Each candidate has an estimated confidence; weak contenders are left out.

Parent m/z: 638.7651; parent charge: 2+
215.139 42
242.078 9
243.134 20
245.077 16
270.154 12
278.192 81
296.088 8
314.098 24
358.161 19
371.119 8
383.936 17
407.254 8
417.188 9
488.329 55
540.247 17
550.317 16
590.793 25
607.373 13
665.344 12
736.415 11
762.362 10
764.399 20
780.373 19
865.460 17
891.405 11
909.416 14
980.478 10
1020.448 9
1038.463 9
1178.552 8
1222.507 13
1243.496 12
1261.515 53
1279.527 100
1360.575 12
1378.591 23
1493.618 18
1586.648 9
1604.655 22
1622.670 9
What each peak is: y4 407.254; y6 607.373; y7 736.415; y8 865.460; y9 980.478; b3-H3PO4 314.098
Candidates, best first:
1. S(ph)EDEESLAGQK(+4), probability 0.90
Mods: phosphorylation on S1 and a SILAC label on K11
Chemical formula: C47H74[2H]4N13O26P
Theoretical neutral mass: 1275.5170 Da
Share of listed intensity explained: 10%
Backbone bonds with an ion: 5 of 10
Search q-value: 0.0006
Stretches of unproven order: S1-E2, S6-L7, A8-K11

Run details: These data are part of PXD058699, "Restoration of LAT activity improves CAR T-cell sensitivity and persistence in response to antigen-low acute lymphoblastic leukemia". The analysed material came from Homo sapiens. Protease used: trypsin. Recorded on Q Exactive HF-X. Fragment peaks have been charge-reduced to 1+ wherever their charge could be determined.